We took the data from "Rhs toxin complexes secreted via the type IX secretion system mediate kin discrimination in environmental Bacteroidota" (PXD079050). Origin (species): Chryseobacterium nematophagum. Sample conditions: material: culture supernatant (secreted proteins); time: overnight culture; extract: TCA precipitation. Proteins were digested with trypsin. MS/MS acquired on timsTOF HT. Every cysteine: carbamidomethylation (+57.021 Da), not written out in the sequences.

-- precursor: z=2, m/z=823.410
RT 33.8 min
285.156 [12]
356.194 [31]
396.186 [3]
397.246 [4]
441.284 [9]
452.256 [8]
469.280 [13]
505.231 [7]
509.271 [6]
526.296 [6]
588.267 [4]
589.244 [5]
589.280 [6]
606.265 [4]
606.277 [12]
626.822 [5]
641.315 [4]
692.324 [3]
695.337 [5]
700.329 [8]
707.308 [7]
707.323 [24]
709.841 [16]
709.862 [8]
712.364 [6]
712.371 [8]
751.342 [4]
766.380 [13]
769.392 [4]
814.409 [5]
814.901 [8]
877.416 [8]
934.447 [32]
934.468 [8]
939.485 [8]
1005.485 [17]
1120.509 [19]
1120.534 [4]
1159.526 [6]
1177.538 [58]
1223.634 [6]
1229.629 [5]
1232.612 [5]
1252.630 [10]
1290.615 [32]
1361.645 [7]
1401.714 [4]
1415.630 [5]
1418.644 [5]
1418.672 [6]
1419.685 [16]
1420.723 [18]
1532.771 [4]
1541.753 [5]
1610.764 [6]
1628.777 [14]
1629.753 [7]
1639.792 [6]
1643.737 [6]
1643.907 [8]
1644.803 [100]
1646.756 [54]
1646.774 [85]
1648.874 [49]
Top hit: NLGALGDAGGITTNDEK
Match probability: 99%
Modifications: none
Formula: C67H112N20O28
Share of listed intensity explained: 45%
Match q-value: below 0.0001
Precursor neutral mass: 1644.805 Da
Order taken from the database: G10-I11, N14-K17
Peak assignments: 285.16 is b3+, 356.19 is b4+, 441.28 is a5+, 452.26 is b5-NH3+, 469.28 is b5+, 505.23 is y4+, 509.27 is b6-NH3+, 526.30 is b6+, 588.27 is y5-H2O+, 589.24 is y5-NH3+, 589.28 is y12++, 606.28 is y5+, 641.32 is b7+, 695.34 is b8-NH3+, 707.32 is y6+, 709.84 is y15++, 712.36 is b8+, 766.38 is y16++, 769.39 is b9+, 814.41 is precursor-H2O++, 814.90 is precursor-NH3++, 877.42 is y8+, 934.45 is y9+, 939.49 is b11+, 1005.49 is y10+, 1120.51 is y11+, 1159.53 is y12-H2O+, 1177.54 is y12+, 1290.62 is y13+, 1361.65 is y14+, 1418.67 is y15+